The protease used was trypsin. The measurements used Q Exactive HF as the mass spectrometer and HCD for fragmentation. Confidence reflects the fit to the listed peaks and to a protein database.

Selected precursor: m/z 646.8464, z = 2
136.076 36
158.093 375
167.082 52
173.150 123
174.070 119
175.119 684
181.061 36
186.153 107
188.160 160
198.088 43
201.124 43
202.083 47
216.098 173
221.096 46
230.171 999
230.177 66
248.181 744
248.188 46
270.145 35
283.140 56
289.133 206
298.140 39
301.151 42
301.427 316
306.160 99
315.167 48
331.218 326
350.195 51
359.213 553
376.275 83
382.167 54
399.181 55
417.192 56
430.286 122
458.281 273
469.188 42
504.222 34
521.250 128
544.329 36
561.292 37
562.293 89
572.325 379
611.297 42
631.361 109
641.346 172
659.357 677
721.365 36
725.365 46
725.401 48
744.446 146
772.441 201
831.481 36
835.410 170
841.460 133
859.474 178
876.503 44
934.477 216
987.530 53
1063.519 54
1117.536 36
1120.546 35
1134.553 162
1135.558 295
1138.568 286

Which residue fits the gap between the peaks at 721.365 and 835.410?
Observed difference: 114.045. Matching residue: asparagine (N). Residue mass: 114.043.

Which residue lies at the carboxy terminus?
It is arginine (R).

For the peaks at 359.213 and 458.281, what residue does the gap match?
Observed difference: 99.068. Matching residue: valine (V). Residue mass: 99.068.

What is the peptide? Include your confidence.
1. [+229.1629]-EVNSLSQMR, 99%

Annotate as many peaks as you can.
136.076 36 ?
158.093 375 y1-NH3
167.082 52 ?
173.150 123 ?
174.070 119 ?
175.119 684 y1
181.061 36 ?
186.153 107 ?
188.160 160 ?
198.088 43 int. SQ-H2O
201.124 43 int. SL
202.083 47 int. NS
216.098 173 int. SQ
221.096 46 ?
230.171 999 whole tag
230.177 66 ?
248.181 744 ?
248.188 46 ?
270.145 35 ?
283.140 56 int. VNS-H2O
289.133 206 y2-NH3
298.140 39 ?
301.151 42 int. VNS
301.427 316 ?
306.160 99 y2
315.167 48 int. NSL
331.218 326 a1
350.195 51 ?
359.213 553 b1
376.275 83 ?
382.167 54 ?
399.181 55 ?
417.192 56 y3-NH3
430.286 122 a2
458.281 273 b2
469.188 42 ?
504.222 34 y4-NH3
521.250 128 y4
544.329 36 a3
561.292 37 ?
562.293 89 ?
572.325 379 b3
611.297 42 ?
631.361 109 a4
641.346 172 b4-H2O
659.357 677 b4
721.365 36 y6
725.365 46 ?
725.401 48 ?
744.446 146 a5
772.441 201 b5
831.481 36 a6
835.410 170 y7
841.460 133 b6-H2O
859.474 178 b6
876.503 44 ?
934.477 216 y8
987.530 53 b7
1063.519 54 ?
1117.536 36 ?
1120.546 35 ?
1134.553 162 ?
1135.558 295 ?
1138.568 286 ?

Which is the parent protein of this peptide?
Junctional cadherin 5-associated protein (Jcad, Q5DTX6), residues 1231 to 1239.

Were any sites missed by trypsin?
There are none.